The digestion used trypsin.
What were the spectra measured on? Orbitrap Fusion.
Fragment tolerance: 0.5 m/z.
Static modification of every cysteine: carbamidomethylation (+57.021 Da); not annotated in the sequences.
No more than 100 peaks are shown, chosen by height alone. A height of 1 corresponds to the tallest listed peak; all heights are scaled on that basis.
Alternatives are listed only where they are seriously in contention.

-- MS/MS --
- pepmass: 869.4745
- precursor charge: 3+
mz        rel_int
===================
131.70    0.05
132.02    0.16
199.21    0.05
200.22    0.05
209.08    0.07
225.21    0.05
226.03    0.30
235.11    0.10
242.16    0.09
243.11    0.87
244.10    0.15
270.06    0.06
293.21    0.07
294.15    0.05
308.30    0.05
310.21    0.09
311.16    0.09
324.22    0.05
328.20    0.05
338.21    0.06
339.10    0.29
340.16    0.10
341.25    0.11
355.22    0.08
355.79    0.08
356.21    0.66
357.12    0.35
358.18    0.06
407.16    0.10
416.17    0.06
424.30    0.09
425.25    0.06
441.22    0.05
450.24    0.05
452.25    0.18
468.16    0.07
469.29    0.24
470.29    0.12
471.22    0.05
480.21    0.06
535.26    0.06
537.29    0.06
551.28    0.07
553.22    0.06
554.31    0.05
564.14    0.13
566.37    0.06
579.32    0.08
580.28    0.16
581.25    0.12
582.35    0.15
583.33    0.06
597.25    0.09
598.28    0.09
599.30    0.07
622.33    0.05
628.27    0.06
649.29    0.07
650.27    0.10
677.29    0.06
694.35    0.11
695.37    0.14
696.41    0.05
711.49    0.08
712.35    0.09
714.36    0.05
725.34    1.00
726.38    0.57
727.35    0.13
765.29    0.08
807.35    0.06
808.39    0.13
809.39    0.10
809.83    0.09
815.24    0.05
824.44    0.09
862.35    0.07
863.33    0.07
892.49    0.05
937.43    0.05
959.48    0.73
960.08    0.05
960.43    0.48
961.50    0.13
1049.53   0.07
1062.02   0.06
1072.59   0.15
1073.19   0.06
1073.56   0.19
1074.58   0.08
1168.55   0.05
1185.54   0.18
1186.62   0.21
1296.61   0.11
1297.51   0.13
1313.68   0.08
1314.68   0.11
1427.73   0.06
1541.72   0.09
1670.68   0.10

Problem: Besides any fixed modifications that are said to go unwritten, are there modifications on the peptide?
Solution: No, none.

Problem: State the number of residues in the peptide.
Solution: Residue count: 23.

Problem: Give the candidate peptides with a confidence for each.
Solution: NQLIQNLLENLQLLPHPGGGFYK (99%)

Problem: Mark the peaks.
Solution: b2-NH3 = 226.03, b4²⁺ = 235.11, b2 = 243.11, y2-NH3 = 293.21, y2 = 310.21, a3 = 328.20, b3-H2O = 338.21, b3-NH3 = 339.10, b3 = 356.21, b4-NH3 = 452.25, b4 = 469.29, y9²⁺ = 480.21, y5-H2O = 553.22, b5-H2O = 579.32, b5-NH3 = 580.28, b5 = 597.25, y6 = 628.27, b6-NH3 = 694.35, b12²⁺ or b6 = 711.49, y7 = 725.34, y7+i = 726.38, b7-NH3 = 807.35, b7 = 824.44, y8 = 862.35, b8 = 937.43, y9 = 959.48, b9-NH3 = 1049.53, y10 = 1072.59, y11 = 1185.54, y12 = 1313.68

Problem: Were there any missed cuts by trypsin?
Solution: No site was missed.

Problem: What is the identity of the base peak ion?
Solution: At m/z 725.34: y7, corresponding to the last 7 residues (PGGGFYK), charge 1+.